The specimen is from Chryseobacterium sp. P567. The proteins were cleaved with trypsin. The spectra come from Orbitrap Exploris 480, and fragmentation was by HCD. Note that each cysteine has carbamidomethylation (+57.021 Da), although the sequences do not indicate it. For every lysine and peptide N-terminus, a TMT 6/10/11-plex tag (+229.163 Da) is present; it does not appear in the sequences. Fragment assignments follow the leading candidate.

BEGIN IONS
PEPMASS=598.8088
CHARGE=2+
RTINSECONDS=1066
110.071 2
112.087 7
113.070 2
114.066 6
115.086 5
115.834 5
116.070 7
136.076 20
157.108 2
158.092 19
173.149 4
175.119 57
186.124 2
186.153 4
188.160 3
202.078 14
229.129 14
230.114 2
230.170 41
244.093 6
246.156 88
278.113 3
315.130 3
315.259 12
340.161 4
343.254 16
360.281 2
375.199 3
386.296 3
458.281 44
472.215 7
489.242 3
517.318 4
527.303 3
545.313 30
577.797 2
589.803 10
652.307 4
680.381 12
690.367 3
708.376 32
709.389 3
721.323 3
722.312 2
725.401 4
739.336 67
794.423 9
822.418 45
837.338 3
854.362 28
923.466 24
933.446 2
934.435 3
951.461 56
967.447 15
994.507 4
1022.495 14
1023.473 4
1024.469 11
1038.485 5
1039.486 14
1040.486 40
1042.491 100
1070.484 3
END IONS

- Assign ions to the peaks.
  175.119 y1+, 246.156 y2+, 375.199 y3+, 489.242 y4+, 652.307 y5+, 739.336 y6+, 854.362 y7+, 343.254 b1+, 458.281 b2+, 545.313 b3+, 708.376 b4+, 822.418 b5+, 951.461 b6+, 1022.495 b7+, 157.108 y1-H2O+, 158.092 y1-NH3+, 229.129 y2-NH3+, 472.215 y4-NH3+, 721.323 y6-H2O+, 722.312 y6-NH3+, 837.338 y7-NH3+, 527.303 b3-H2O+, 690.367 b4-H2O+, 933.446 b6-H2O+, 934.435 b6-NH3+, 315.259 a1+, 517.318 a3+, 680.381 a4+, 794.423 a5+, 923.466 a6+, 994.507 a7+, 589.803 precursor-H2O++, 244.093 int(NE), 278.113 int(YN), 315.130 int(NEA), 112.087 R-NH3 immonium, 136.076 Y immonium, 230.170 tag ion

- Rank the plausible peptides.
  LDSYNEAR (0.99)

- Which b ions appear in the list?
  b1, b2, b3, b4, b5, b6 and b7.

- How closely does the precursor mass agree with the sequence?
  Expected m/z 598.8091; deviation -0.5 ppm.

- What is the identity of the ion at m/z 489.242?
  m/z 489.242 is y4+: the last 4 residues (NEAR), charge 1+.

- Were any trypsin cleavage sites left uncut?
  No missed cleavages.